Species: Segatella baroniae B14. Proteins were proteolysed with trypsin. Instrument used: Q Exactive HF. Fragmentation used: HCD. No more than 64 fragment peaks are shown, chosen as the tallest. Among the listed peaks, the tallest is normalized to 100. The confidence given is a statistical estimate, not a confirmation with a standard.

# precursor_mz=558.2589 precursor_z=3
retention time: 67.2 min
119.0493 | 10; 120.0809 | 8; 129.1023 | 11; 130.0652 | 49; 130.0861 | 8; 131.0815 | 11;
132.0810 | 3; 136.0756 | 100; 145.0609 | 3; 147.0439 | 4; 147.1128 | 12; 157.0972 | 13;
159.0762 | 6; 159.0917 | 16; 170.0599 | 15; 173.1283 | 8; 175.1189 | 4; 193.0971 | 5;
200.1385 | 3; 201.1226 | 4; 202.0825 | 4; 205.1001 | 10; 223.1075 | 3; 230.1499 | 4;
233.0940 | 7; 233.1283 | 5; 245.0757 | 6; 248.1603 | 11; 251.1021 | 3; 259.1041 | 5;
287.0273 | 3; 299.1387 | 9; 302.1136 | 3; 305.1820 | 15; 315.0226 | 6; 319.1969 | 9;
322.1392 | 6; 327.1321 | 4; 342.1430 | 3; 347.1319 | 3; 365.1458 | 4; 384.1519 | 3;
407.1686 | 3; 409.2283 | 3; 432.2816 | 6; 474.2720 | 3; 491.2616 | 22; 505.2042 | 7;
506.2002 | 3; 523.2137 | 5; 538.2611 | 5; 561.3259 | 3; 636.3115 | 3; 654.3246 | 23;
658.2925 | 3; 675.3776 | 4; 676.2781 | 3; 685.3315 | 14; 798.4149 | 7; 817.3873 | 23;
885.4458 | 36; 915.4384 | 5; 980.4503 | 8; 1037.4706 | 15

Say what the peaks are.
147.1128 = y1+, 248.1603 = y2+, 305.1820 = y3+, 491.2616 = y4+, 654.3246 = y5+, 817.3873 = y6+, 980.4503 = y7+, 1037.4706 = y8+, 159.0762 = b2+, 322.1392 = b3+, 523.2137 = b5+, 129.1023 = y1-H2O+, 130.0861 = y1-NH3+, 230.1499 = y2-H2O+, 505.2042 = b5-H2O+, 131.0815 = a2+, 202.0825 = internal-SN, 223.1075 = internal-YS-CO, 233.0940 = internal-YS-H2O, 251.1021 = internal-YS, 299.1387 = internal-YY-CO, 327.1321 = internal-YY, 347.1319 = internal-YSN-H2O, 365.1458 = internal-YSN, 384.1519 = internal-GYY, 407.1686 = internal-YWG, 676.2781 = internal-YYYW, 136.0756 = immonium Y, 159.0917 = immonium W

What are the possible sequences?
SAYSNIGYYYWGTK, probability 99%

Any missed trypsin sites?
The peptide contains none.

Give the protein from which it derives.
TPR domain protein (PBR_1107, D8E017), residues 418 to 431.

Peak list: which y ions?
y1, y2, y3, y4, y5, y6, y7 and y8.